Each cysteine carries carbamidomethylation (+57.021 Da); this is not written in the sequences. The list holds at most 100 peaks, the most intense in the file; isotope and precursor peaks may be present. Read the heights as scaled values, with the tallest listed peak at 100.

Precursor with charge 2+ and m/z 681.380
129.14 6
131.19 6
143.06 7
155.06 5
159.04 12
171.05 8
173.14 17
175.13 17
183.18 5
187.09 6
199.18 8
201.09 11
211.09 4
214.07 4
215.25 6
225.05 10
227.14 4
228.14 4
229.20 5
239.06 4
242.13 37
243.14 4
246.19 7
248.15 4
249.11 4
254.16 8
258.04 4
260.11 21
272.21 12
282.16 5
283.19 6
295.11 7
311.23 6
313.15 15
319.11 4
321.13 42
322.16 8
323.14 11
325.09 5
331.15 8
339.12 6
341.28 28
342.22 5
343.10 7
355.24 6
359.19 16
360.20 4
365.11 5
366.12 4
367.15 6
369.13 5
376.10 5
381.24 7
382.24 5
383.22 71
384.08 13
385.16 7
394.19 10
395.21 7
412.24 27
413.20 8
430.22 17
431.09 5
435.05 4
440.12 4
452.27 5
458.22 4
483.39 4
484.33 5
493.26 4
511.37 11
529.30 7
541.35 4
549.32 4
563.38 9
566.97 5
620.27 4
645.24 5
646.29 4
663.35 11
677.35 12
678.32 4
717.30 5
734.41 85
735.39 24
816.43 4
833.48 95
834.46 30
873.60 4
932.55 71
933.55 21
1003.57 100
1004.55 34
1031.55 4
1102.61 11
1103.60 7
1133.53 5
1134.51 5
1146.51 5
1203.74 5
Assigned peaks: 175.13 y1 +R, 246.19 y2 +A, 563.38 y5 +GFL, 677.35 y6 +N, 734.41 y7 +G, 833.48 y8 +V, 932.55 y9 +V, 1003.57 y10 +A, 1102.61 y11 +V, 1203.74 y12 +T, 159.04 b2 +SA, 260.11 b3 +T, 430.22 b5 +VA, 529.30 b6 +V, 229.20 y2-NH3, 816.43 y8-NH3, 242.13 b3-H2O, 412.24 b5-H2O, 511.37 b6-H2O, 331.15 a4, 341.28 y3-H2O or b4-H2O, 359.19 b4 or y3, 413.20 b5-H2O isotope, 431.09 b5 isotope, 678.32 y6 isotope, 735.39 y7 isotope, 834.46 y8 isotope, 933.55 y9 isotope, 1004.55 y10 isotope, 1103.60 y11 isotope
First choice: SATVAVVGNGFLAR
Chance of being right: 0.99
Calculated monoisotopic mass: 1360.7463 Da
Matched intensity: 58%
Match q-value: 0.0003
Protein: Pectinesterase (LOC101260941, A0A3Q7GS13)
Residues: 328-341
Species: Solanum lycopersicum
Precursor neutral mass: 1360.745 Da
Residues the ladder does not order: S1-A2, G10-L12

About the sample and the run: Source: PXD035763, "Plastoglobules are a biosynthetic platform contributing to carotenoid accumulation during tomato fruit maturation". Derived from Solanum lycopersicum. Sample conditions: strain: Micro-Tom; material: fruit plastoglobules. Digestion: trypsin. The spectra were recorded on Orbitrap Exploris 480. Fragments were measured at unit resolution, so match them within 0.5 m/z.